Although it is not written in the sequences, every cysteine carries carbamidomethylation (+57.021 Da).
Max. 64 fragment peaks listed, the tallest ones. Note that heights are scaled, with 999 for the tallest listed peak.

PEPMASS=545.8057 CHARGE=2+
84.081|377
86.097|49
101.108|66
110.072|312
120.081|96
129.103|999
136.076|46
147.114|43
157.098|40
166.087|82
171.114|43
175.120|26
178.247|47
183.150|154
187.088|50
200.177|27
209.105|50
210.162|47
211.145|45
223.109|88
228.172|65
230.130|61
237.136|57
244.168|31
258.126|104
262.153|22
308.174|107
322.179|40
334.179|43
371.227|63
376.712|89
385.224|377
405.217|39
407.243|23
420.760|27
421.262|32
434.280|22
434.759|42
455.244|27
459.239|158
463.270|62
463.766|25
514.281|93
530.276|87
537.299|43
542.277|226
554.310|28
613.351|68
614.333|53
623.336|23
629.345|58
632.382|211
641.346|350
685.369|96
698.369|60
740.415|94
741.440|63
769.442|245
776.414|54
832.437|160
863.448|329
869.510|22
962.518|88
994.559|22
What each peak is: {"y1 +F": 166.09, "y2 +G": 223.11, "y3 +V": 322.18, "y4 +H": 459.24, "y5 +A": 530.28, "y6 +V": 629.35, "y7 +F": 776.41, "y8 +S": 863.45, "y9 +V": 962.52, "b2 +KV": 228.17, "b6": 632.38, "b7 +H": 769.44, "b7++": 385.22, "b8++ +V": 434.76, "b9++ +G": 463.27, "b2-H2O": 210.16, "b2-NH3": 211.15, "b7-NH3++": 376.71, "a1": 101.11, "a2": 200.18, "precursor-NH3++": 537.30, "internal-VG-CO": 129.10, "internal-VG": 157.10, "internal-VA": 171.11, "internal-AH": 209.11, "internal-HV": 237.14, "internal-VAH": 308.17, "internal-VSF": 334.18, "internal-SFVA": 405.22, "internal-VAHV": 407.24, "internal-FVAH": 455.24, "imm K-NH3": 84.08, "imm H": 110.07, "imm F": 120.08}
Sequence: KVSFVAHVGF - 0.99
Modified residues: none; Formula: C53H79N13O12; Calculated mass: 1089.5971 Da; Bonds covered: 9 of 9; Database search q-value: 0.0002; Measured neutral mass: 1089.597 Da; Specificity: one end was not made by the enzyme

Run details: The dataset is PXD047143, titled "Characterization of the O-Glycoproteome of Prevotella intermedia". Sample organism: Prevotella intermedia ATCC 25611 = DSM 20706. Enzyme: trypsin. Run on Orbitrap Fusion Lumos.